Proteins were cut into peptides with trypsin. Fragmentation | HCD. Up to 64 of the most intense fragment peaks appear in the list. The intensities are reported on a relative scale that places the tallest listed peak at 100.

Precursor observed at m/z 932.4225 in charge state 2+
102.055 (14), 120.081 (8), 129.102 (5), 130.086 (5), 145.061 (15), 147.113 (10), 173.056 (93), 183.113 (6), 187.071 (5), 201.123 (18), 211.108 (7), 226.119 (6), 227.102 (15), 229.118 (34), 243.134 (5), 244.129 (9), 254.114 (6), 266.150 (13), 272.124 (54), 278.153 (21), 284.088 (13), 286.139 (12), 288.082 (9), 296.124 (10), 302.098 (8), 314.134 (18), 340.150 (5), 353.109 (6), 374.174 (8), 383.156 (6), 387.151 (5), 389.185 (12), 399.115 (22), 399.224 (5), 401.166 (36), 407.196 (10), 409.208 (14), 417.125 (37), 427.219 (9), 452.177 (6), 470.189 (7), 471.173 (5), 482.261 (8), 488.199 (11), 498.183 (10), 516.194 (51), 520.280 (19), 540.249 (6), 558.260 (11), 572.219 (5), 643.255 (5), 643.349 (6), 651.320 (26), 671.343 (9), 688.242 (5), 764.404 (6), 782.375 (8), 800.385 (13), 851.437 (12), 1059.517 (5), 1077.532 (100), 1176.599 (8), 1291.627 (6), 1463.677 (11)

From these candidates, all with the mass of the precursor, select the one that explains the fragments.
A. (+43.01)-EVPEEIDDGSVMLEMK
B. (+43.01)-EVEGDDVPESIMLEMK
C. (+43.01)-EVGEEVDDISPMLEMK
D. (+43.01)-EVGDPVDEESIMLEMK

Option B: (+43.01)-EVEGDDVPESIMLEMK. Matched b and y ions: 7 for A, 15 for B, 7 for C and 9 for D.

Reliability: 0.98
Peak identities: 1077.53 (y9+); 173.06 (b1+); 272.12 (b2+); 417.13 (internal EGDD); 401.17 (b3+); 229.12 (internal VE); 651.32 (y5+); 278.15 (y2+); 520.28 (y4+); 201.12 (internal SI); 314.13 (internal PES); 145.06 (a1+); 227.10 (internal PE); 102.06 (immonium E); 284.09 (internal EGD-H2O); 286.14 (internal VEG); 389.19 (y3-H2O+); 851.44 (y7+); 558.26 (internal PESIM); 1463.68 (y13+); 296.12 (internal PES-H2O); 407.20 (y3+); 147.11 (y1+); 671.34 (internal PESIML); 244.13 (a2+); 288.08 (internal GDD); 427.22 (internal PESI); 1176.60 (y10+); 302.10 (internal EGD); 374.17 (internal MLE); 211.11 (internal VE-H2O); 1291.63 (y11+); 254.11 (b2-H2O+); 383.16 (b3-H2O+); 764.40 (y6+); 183.11 (internal SI-H2O); 129.10 (y1-H2O+); 187.07 (internal EG); 130.09 (y1-NH3+); 387.15 (internal GDDV); 688.24 (b6+); 243.13 (internal LE); 1059.52 (y9-H2O+)